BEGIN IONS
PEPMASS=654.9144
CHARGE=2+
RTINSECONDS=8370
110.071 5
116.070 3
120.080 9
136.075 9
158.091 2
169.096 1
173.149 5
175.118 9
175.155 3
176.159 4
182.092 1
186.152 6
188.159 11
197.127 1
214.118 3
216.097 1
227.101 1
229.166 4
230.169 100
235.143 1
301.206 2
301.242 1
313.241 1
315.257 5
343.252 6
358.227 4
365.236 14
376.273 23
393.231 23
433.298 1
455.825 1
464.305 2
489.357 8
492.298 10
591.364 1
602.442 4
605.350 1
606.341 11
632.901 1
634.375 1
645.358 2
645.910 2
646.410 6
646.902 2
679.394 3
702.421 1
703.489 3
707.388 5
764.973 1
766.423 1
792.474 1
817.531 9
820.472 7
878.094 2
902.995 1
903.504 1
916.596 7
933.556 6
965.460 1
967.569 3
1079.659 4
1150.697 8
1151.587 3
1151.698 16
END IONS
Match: (tmt)-YVNTLLK(tmt)
Reliability: 99%
Modified residues: a TMT 6/10/11-plex tag on the N-terminus and a TMT 6/10/11-plex tag on K7 | Molecular formula: C56[13C]8H107N11[15N]2O15 | Theoretical neutral mass: 1307.8219 Da | Explained intensity: 62% | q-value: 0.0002 | Measured neutral mass: 1307.814 Da | Order taken from the database: none
Explained peaks:
m/z 136.08: imm(Y)
m/z 230.17: cleaved tag
m/z 365.24: a1
m/z 376.27: y1
m/z 393.23: b1
m/z 464.31: a2
m/z 489.36: y2
m/z 492.30: b2
m/z 602.44: y3
m/z 606.34: b3
m/z 645.91: precursor-H2O++
m/z 679.39: a4
m/z 703.49: y4
m/z 707.39: b4
m/z 792.47: a5
m/z 817.53: y5
m/z 820.47: b5
m/z 916.60: y6
m/z 933.56: b6

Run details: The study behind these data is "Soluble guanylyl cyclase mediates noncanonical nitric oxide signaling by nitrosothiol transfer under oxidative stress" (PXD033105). The study covers Mus musculus and Rattus norvegicus. Enzymatic digestion was performed using trypsin. Spectra were acquired on Q Exactive HF.